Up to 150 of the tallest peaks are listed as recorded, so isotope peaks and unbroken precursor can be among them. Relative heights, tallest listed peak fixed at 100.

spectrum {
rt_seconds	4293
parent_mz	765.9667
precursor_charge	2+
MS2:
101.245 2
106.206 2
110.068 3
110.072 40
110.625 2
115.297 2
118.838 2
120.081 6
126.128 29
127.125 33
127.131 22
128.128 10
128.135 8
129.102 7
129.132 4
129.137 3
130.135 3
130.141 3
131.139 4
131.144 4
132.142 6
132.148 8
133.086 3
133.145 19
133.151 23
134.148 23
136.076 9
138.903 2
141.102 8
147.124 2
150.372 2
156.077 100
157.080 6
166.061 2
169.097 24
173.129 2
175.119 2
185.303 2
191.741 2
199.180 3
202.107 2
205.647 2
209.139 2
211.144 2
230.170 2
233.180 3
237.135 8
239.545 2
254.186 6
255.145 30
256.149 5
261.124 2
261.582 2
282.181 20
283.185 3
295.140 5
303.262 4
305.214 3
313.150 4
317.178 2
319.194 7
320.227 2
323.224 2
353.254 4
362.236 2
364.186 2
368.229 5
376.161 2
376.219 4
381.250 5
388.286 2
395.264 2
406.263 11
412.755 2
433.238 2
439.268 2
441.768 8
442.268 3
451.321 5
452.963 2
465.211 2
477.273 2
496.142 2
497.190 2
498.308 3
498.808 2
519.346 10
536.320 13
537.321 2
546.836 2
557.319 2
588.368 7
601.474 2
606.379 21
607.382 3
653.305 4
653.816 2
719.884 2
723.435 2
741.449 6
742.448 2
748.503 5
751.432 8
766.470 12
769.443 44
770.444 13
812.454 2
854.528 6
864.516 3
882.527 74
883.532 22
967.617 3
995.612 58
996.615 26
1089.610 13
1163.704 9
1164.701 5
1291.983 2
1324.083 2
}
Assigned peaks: y1 156.077, b5 882.527, b6 995.612, b4 769.443, H immonium 110.072, reporter ion 127.125, y2 255.145, reporter ion 126.128, b6 iso1 996.615, internal PA 169.097, reporter ion 133.151, reporter ion 134.148, reporter ion 127.131, b5 iso1 883.532, b3 606.379, internal LPA 282.181, reporter ion 133.145, b4 iso1 770.444, y5 536.320, b1 406.263, reporter ion 128.128, b2 519.346, b8 1163.704, Y immonium 136.076, reporter ion 128.135, reporter ion 132.148, y2-H2O 237.135, b4-H2O 751.432, internal PA-CO 141.102, b3-H2O 588.368, a4 741.449, reporter ion 132.142, a5 854.528, y1 iso1 157.080, internal PAIV 381.250, y3 368.229, y2 iso1 256.149, b8 iso1 1164.701, reporter ion 131.139, reporter ion 131.144, reporter ion 129.132, a6 967.617, reporter ion 130.141, reporter ion 129.137, internal LPA iso1 283.185, b5-H2O 864.516, reporter ion 130.135, b3 iso1 607.382, tag ion 305.214, internal LSYL 477.273, y4 439.268, y5 iso1 537.321, internal LLPA 395.264, internal LSY 364.186, internal LP 211.144, a4 iso1 742.448
Assignment: [TMTpro]-TLSYLLPAIVH [very high, 99%]
Modifications: a TMTpro tag on the N-terminus
Molecular formula: C67[13C]7H120N14[15N]2O18
Theoretical neutral mass: 1529.9142 Da
Precursor mass error: +3.0 ppm
Backbone bonds with an ion: 10 of 10
From protein: Probable ATP-dependent RNA helicase DDX5 (DDX5, P17844)
Species: Homo sapiens
Measured neutral mass: 1529.919 Da
Cleavage: one end was not made by the enzyme

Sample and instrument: Sample species: Homo sapiens. Digestion: trypsin. Instrument: Q Exactive HF, HCD.